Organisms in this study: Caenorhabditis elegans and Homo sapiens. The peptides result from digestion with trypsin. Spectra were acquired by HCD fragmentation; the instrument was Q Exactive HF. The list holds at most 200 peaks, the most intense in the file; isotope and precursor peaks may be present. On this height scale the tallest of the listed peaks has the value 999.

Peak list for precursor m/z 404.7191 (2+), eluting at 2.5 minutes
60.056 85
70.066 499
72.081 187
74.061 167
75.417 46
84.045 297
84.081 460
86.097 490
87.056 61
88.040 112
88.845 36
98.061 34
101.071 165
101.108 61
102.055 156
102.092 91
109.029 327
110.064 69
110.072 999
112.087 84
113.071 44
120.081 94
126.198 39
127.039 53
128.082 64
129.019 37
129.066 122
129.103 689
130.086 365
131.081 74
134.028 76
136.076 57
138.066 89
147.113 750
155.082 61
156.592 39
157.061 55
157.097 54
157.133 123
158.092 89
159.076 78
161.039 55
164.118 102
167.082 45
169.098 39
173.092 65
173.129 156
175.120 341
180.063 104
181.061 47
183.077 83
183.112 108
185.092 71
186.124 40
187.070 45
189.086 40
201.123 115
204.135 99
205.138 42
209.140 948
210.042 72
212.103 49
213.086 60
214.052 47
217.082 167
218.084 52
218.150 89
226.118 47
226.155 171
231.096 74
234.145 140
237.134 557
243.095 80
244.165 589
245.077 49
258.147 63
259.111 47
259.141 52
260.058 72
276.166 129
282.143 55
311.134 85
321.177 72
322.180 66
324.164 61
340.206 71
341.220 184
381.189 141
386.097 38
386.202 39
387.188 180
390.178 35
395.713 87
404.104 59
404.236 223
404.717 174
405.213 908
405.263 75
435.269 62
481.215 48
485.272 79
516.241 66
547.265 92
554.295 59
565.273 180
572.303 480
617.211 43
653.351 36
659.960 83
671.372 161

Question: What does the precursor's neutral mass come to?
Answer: That works out to 807.424 Da: (m/z − 1.00728) × 2.

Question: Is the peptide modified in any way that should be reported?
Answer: The answer is no.

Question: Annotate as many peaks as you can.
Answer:
* 147.113 = y1
* 244.165 = y2
* 485.272 = y5
* 572.303 = y6
* 671.372 = y7
* 237.134 = b2
* 324.164 = b3
* 381.189 = b4
* 565.273 = b6
* 129.103 = y1-H2O
* 130.086 = y1-NH3
* 226.155 = y2-H2O
* 554.295 = y6-H2O
* 547.265 = b6-H2O
* 209.140 = a2
* 395.713 = prec-H2O 2+
* 404.717 = prec 2+
* 155.082 = GP internal
* 157.097 = PS-CO internal
* 167.082 = PS-H2O internal
* 185.092 = PS internal
* 282.143 = PSP internal
* 70.066 = Imm-P
* 72.081 = Imm-V
* 84.081 = Imm-K-NH3
* 101.108 = Imm-K
* 110.072 = Imm-H

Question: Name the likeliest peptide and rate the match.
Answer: HVSGPSPK
Assignment confidence: firm

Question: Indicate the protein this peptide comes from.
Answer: vesicle-fusing ATPase (vps-4, Q9BL83, Caenorhabditis elegans), residues 348 to 355.

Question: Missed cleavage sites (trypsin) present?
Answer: No missed sites.